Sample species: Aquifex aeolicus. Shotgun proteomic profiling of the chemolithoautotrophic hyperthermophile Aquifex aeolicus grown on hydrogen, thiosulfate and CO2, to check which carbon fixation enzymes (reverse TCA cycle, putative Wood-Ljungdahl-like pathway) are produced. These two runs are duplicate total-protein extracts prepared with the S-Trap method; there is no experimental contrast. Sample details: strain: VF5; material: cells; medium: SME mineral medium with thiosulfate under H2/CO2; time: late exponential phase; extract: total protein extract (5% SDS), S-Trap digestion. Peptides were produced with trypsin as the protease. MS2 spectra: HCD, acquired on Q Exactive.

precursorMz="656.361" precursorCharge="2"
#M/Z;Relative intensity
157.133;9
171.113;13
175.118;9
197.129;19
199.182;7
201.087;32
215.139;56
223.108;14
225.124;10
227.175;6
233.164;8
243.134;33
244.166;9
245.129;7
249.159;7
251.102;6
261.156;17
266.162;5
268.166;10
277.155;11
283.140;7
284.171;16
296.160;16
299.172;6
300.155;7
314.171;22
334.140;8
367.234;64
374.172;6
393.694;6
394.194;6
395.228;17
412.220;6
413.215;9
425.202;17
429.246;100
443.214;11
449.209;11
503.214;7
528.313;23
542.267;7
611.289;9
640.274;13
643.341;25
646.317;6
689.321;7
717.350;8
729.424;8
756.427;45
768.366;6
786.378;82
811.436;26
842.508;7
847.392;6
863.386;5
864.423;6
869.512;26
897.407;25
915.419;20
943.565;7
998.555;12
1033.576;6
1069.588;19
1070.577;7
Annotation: 197.13: int(VP) | 199.18: int(LL-CO) | 201.09: int(AE) | 215.14: a2 | 225.12: b2-H2O | 227.18: int(LL) | 243.13: b2 | 261.16: y2 | 268.17: int(VPA) | 283.14: int(PAN) | 296.16: b3-H2O | 314.17: b3 | 412.22: y4-NH3 | 425.20: b4-H2O | 429.25: y4 | 443.21: b4 | 528.31: y5 | 643.34: y6 | 756.43: y7 | 869.51: y8 | 998.56: y9 | 1069.59: y10
Peptide matches:
1. ELAELLDVPANK, 0.99
Molecular formula: C58H98N14O20
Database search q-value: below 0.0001
Protein's organism: Aquifex aeolicus
Measured neutral mass: 1310.707 Da
Order taken from the database: E1-L2, P9-A10, N11-K12